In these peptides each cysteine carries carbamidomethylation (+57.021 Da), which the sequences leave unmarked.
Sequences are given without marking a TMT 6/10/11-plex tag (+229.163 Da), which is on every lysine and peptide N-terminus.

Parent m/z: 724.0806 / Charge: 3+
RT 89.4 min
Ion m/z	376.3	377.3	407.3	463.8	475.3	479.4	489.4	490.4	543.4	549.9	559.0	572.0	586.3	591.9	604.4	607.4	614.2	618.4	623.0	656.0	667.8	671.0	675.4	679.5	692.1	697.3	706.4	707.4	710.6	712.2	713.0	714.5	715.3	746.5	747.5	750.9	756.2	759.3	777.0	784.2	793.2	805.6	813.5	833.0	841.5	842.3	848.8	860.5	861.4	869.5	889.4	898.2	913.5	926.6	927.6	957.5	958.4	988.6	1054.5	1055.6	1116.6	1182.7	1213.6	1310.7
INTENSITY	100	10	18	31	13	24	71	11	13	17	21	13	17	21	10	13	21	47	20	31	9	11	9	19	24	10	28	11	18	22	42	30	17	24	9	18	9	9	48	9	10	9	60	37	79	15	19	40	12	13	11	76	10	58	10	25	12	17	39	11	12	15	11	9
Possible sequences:
1. NEIQVLQQQNQELK, 0.99
Precursor mass error: +1.9 ppm | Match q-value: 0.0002 | Taxon: Homo sapiens | Order taken from the database: N1-I3
Fragment matches:
376.3	y(1)
841.5	b(12)(2+)
898.2	b(13)(2+)
489.4	y(2)
813.5	b(5)
926.6	b(6)
777.0	b(11)(2+)
618.4	y(3)
713.0	b(10)(2+)
860.5	y(5)
1054.5	b(7)
656.0	b(9)(2+)
463.8	b(6)(2+)
714.5	b(4)
746.5	y(4)
591.9	b(8)(2+)
559.0	y(7)(2+)
623.0	y(8)(2+)
679.5	y(9)(2+)
988.6	y(6)
586.3	b(3)
1182.7	b(8)
861.4	y(5) M+1
1116.6	y(7)
1055.6	b(7) M+1
490.4	y(2) M+1
697.3	b(4)-NH3
377.3	y(1) M+1
793.2	y(11)(2+)
927.6	b(6) M+1
747.5	y(4) M+1
1310.7	b(9)

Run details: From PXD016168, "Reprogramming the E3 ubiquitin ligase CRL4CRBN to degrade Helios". The specimen is from Homo sapiens. Recorded for this sample: run type: fraction series; strain: Jurkat; material: cells; health: T-cell acute lymphoblastic leukemia cell line; time: 4 hours; tmt channels: vehicle (DMSO) x3, ALV1 1 µM, ALV2 1 µM; fraction: 4. Proteolytic enzyme: trypsin. Acquisition: CID on Orbitrap Fusion Lumos. Low-resolution MS/MS; allow 0.5 m/z on fragment masses.